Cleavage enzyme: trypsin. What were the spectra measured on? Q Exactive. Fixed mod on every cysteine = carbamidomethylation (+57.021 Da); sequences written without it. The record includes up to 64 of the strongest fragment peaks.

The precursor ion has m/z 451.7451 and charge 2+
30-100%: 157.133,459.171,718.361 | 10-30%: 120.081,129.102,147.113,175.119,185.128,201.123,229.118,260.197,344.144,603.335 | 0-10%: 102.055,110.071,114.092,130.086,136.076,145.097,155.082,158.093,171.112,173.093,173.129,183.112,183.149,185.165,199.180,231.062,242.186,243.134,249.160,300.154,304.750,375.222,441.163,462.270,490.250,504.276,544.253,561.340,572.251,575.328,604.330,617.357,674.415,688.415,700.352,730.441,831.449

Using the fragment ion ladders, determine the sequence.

The precursor's neutral mass is 901.476 Da, given m/z 451.7451 and charge 2+.

For the y series, read from the C-terminus and start from water plus a proton (19.018):
y1 147.113: +128.095 = K
y2 260.197: +113.084 = L/I
y3 375.222: +115.025 = D
y4 490.250: +115.028 = D
y5 603.335: +113.085 = L/I
y6 718.361: +115.026 = D
y7 831.449: +113.088 = L/I
Taking the last y ion from MH+ leaves 71.03 = A

The b ions, taken from the N-terminus, build up from a proton (1.007):
b2 185.128: +184.121 = a gap, perhaps A + L/I
b3 300.154: +115.026 = D

The peptide AIDLDDIK is the match, with a theoretical mass of 901.476 Da. Note that the steps do not separate L from I.

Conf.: near certain
Fragment assignments: y1-H2O 129.102 | y1-NH3 130.086 | y1 147.113 | a2 157.133 | b2 185.128 | internal ID-CO 201.123 | internal ID 229.118 | internal DD 231.062 | y2-H2O 242.186 | y2 260.197 | b3 300.154 | internal DLD 344.144 | y3 375.222 | internal DLDD 459.171 | y4 490.250 | y5 603.335 | y6-H2O 700.352 | y6 718.361 | y7 831.449